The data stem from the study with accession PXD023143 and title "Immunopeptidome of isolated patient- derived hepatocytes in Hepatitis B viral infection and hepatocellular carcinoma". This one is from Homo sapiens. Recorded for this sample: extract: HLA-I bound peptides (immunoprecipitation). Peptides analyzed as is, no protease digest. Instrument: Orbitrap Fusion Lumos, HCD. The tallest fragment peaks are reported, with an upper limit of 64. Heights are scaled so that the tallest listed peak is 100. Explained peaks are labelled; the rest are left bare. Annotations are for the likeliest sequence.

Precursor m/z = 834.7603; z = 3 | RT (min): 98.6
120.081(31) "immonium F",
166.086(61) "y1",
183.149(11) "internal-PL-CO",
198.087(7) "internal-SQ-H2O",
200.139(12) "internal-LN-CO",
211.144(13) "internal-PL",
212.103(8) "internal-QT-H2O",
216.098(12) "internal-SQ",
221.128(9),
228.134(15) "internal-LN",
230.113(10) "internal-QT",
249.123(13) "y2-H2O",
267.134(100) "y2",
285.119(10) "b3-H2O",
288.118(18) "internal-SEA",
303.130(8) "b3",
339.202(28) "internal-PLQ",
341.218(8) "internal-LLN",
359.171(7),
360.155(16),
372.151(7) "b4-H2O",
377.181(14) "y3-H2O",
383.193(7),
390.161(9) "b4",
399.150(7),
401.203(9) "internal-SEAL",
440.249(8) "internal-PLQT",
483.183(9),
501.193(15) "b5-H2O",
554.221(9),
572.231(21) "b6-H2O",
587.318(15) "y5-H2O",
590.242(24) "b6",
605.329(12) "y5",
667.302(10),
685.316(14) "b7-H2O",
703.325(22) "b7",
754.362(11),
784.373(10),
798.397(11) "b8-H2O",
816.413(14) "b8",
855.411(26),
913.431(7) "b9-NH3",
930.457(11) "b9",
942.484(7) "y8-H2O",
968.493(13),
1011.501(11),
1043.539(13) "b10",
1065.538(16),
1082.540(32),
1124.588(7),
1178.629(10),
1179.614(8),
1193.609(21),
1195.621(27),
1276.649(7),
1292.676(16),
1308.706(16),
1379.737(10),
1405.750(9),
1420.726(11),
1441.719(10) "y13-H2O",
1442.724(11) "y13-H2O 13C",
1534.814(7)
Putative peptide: SSQSEALLNITNNGIHFAPLQTF
Certainty: highly likely
Precursor error: +1.6 ppm; Matched intensity: 65%; Species: Homo sapiens; Residues whose order the peaks leave open: S1-Q3, E5-A6, T11-A18, P19-Q21